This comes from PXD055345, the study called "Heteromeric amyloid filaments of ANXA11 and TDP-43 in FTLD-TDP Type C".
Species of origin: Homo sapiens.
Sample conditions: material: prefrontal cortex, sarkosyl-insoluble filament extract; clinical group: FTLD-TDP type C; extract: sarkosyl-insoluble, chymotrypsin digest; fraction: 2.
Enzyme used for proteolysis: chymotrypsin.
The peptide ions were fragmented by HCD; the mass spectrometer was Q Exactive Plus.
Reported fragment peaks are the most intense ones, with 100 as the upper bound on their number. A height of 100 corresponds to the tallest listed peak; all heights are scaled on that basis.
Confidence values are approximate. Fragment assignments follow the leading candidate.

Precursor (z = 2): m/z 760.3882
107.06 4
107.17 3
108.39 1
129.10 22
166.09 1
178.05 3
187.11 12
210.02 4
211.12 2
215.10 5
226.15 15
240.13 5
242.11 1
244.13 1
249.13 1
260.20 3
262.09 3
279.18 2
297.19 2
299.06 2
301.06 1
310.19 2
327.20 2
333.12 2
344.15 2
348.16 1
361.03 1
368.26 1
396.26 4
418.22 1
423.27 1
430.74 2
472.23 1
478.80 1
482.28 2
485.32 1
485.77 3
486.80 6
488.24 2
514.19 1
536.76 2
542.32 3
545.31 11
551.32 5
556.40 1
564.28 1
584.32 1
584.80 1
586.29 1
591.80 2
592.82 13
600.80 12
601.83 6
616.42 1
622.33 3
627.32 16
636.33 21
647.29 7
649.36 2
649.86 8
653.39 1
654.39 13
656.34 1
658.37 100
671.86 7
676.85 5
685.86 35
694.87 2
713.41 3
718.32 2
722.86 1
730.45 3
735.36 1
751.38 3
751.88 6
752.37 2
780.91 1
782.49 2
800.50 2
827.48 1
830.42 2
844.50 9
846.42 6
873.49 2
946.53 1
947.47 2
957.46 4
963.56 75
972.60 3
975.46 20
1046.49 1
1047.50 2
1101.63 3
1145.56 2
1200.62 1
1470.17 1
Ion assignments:
249.13 → y2 +VM
545.31 → y5 +PKA
873.49 → y8 +AKE
418.22 → b3 +FNR
647.29 → b5 +ND
718.32 → b6 +A
846.42 → b7 +K
975.46 → b8 +E
488.24 → b8^2
536.76 → b9^2 +P
1200.62 → b10 +K
600.80 → b10^2
636.33 → b11^2 +A
685.86 → b12^2 +V
656.34 → y6-H2O
957.46 → b8-H2O
591.80 → b10-H2O^2
627.32 → b11-H2O^2
676.85 → b12-H2O^2
947.47 → a8
751.38 → prec-H2O^2
751.88 → prec-NH3^2
297.19 → internal PKA
396.26 → internal PKAV
Interpretation: FNRNDAKEPKAVM
Assignment confidence: high, 99%
Modified residues: none; Theoretical neutral mass: 1518.7613 Da; Precursor mass error: +0.4 ppm; Intensity explained: 29%; Cleavages seen: 9 of 12; Protein: Arf-GAP with dual PH domain-containing protein 1 (ADAP1, O75689); Location: 163-175; Organism: Homo sapiens; Neutral mass: 1518.762 Da; Termini: one end was not made by the enzyme; Order taken from the database: F1-R3, N4-D5